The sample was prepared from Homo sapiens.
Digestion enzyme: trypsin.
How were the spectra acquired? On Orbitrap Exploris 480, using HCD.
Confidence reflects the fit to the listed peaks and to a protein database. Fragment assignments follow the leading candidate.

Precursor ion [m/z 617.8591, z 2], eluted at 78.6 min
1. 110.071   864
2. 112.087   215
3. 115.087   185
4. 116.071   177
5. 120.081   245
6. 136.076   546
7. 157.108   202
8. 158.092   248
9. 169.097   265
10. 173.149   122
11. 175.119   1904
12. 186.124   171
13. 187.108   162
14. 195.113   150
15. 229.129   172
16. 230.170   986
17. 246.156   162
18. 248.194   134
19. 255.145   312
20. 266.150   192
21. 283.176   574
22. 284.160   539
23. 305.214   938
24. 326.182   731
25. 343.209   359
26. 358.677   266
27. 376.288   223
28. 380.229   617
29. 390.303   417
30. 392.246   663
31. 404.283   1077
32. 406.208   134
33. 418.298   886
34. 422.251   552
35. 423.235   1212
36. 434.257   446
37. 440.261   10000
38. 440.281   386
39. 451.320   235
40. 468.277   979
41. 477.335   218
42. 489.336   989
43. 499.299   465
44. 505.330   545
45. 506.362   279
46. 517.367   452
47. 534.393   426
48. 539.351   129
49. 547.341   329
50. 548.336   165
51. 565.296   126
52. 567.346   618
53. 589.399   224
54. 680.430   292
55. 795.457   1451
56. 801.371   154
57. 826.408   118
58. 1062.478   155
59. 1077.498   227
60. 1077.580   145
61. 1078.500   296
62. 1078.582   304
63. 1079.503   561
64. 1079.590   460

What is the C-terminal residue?
The residue is arginine (R).

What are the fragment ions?
440.261,y4
175.119,y1
795.457,b4
423.235,y4-NH3
468.277,b1
305.214,cleaved tag
326.182,y3-NH3
567.346,b2
422.251,y4-H2O
136.076,immonium Y
440.281,a1
343.209,y3
680.430,b3
169.097,internal PA
158.092,y1-NH3
112.087,immonium R-NH3
157.108,y1-H2O
266.150,internal PPA
229.129,y2-NH3
246.156,y2
195.113,internal PP
539.351,a2

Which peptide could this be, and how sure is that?
[+304.2071]-YVLDPPAR
Confidence in the match: very high, 99%
Not ruled out: -